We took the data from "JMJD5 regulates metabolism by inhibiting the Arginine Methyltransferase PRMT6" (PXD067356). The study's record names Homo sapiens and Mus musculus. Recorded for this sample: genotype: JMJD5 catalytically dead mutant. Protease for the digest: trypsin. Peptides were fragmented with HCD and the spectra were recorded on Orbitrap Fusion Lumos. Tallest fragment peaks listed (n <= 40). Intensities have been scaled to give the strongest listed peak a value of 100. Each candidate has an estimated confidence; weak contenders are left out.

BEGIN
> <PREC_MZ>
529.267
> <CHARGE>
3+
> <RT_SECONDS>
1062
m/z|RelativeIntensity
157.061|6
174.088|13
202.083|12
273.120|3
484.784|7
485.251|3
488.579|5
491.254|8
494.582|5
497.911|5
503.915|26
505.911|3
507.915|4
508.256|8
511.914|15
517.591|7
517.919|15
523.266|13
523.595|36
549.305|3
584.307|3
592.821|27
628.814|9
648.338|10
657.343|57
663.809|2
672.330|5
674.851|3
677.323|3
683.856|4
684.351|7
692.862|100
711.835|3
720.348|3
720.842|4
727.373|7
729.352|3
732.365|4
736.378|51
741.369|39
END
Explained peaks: y(12)^2+ 692.862, y(11)^2+ 657.343, y(13)^2+ 736.378, precursor-17^3+ 523.595, y(10)^2+ 592.821, a(2) 174.088, precursor-18^3+ 523.266, b(2) 202.083, y(11)-18^2+ 648.338, y(13)^3+ 491.254, y(12)-17^2+ 684.351, y(13)-18^2+ 727.373, y(8)^2+ 484.784, y(12)-18^2+ 683.856, b(3) 273.120, y(9)^2+ 549.305, b(13)^2+ 720.348, b(13)-17^2+ 711.835, y(10)-17^2+ 584.307, b(12)^2+ 663.809
Top hit: NSAESEGMRRAHIK, probability 99%
Modified residues: none
Molecular formula: C63H108N24O22S
Theoretical neutral mass: 1584.7791 Da
Intensity explained: 68%
Bond coverage: 8 of 13
Source protein: Xaa-Pro aminopeptidase 1 (XPNPEP1, Q9NQW7)
Location: 323-336
Residues the ladder does not order: G7-H12